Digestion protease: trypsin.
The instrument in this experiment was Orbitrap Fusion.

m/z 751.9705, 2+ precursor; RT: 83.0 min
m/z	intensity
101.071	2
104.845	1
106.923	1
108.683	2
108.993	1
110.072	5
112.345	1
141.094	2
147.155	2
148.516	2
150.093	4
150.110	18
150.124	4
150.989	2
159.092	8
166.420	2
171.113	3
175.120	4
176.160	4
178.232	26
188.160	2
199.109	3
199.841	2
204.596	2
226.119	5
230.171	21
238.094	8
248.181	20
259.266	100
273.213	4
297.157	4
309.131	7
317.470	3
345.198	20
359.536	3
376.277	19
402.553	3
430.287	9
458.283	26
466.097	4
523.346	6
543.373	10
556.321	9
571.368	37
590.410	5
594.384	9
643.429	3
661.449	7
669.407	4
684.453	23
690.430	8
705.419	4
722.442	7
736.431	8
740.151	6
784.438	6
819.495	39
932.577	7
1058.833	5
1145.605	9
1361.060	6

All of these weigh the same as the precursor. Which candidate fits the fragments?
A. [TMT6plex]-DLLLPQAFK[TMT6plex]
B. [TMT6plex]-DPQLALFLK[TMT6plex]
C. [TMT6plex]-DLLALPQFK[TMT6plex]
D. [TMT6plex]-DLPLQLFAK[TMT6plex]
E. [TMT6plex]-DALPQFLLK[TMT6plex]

Answer: A
Totals of matched b and y ions: 10 for A, 2 for B, 6 for C, 4 for D and 2 for E.

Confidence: 99%
Peaks accounted for: y1 at 376.277, y2 at 523.346, y3 at 594.384, y4 at 722.442, y5 at 819.495, y6 at 932.577, b1 at 345.198, b2 at 458.283, b3 at 571.368, b4 at 684.453, y4-NH3 at 705.419, a2 at 430.287, a3 at 543.373, internal-PQA at 297.157, imm Q at 101.071, whole tag at 230.171